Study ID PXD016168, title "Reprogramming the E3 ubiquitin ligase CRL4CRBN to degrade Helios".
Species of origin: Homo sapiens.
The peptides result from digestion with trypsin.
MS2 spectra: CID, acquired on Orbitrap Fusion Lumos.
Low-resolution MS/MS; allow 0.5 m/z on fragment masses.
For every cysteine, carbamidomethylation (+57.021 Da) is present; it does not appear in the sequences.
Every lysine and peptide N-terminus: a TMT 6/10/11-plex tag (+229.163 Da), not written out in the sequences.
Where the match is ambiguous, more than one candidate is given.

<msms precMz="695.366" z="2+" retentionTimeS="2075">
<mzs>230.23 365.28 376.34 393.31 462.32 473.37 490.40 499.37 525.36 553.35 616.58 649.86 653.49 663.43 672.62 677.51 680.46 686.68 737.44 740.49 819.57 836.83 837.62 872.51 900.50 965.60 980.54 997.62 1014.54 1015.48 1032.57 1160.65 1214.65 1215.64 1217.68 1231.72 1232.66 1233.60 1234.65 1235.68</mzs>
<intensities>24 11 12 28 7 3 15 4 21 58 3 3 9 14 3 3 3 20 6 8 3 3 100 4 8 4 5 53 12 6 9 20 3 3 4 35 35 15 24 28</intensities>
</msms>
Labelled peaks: 365.28: a_1; 376.34: y_1; 393.31: b_1; 473.37: y_2-NH3; 490.40: y_2; 499.37: y_6++; 525.36: a_2; 553.35: b_2; 653.49: y_3; 686.68: precursor-H2O++; 737.44: b_4; 740.49: y_4; 819.57: y_5-H2O; 837.62: y_5; 872.51: a_5; 900.50: b_5; 980.54: y_6-NH3; 997.62: y_6; 1014.54: b_6; 1015.48: b_6 isotope
Interpretation: YCPSYNK, probability 0.99
PTMs: only the fixed ones | Chemical formula: C57[13C]8H98N12[15N]2O17S | Monoisotopic mass: 1388.7164 Da | Bonds covered: 6 of 6 | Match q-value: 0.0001 | Organism: Homo sapiens